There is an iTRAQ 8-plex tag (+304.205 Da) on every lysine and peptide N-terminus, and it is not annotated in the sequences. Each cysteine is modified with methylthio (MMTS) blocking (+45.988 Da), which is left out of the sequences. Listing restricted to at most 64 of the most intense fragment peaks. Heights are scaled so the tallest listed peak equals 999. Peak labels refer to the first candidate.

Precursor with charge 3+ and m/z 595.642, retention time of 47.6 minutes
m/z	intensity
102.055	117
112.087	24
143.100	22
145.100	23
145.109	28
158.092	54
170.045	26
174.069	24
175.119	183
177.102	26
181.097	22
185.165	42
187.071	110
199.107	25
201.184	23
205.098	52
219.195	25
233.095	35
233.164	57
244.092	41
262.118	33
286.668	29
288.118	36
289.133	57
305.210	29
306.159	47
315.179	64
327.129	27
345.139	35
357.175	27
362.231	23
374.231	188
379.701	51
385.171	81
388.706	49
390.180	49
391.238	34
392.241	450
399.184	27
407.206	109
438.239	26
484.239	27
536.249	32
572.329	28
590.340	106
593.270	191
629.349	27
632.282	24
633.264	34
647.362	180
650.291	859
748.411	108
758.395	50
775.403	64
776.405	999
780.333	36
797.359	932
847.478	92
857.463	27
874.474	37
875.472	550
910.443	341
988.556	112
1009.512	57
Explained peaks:
y1 +R: 175.12
y2 +M: 306.16
y3 +T: 407.21
y4 +E: 536.25
y5 +G: 593.27
y6 +G: 650.29
y7 +F: 797.36
y7(2+): 399.18
y8 +I: 910.44
y9 +V: 1009.51
b1 +S: 392.24
b3 +PT: 590.34
b4 +G: 647.36
b5 +E: 776.41
b6 +V: 875.47
b7 +I: 988.56
y1-NH3: 158.09
y2-NH3: 289.13
y3-NH3: 390.18
y6-H2O: 632.28
y6-NH3: 633.26
y7-NH3: 780.33
b3-H2O: 572.33
b4-H2O: 629.35
b5-H2O: 758.40
b6-H2O: 857.46
a5: 748.41
a6: 847.48
int. FG-CO: 177.10
int. PT-H2O: 181.10
int. GE: 187.07
int. PT: 199.11
int. FG: 205.10
int. TM: 233.10
int. GGE: 244.09
int. FGG: 262.12
int. TGE: 288.12
int. GGET: 345.14
int. PTGE: 385.17
int. PTGEV: 484.24
immonium E: 102.06
immonium R-NH3: 112.09
whole tag: 305.21
Potential peptides:
* SPTGEVIFGGETMR (0.99)
Modified residues: only the fixed ones
Chemical formula: C70[13C]7H125N20[15N]O25S
Theoretical neutral mass: 1783.9081 Da
Cleavages seen: 12 of 13
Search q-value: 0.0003
Neutral mass: 1783.904 Da
Order not shown by the fragments: P2-T3

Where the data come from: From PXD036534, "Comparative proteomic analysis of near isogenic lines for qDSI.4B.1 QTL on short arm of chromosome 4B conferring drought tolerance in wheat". The sample was sourced from Triticum aestivum. Conditions of this sample: strain: near-isogenic line pair qDSI.4B.1-8; material: flag leaf; time: 7 days after anthesis; fraction: 8. The protease used was trypsin. MS instrument: Q Exactive HF.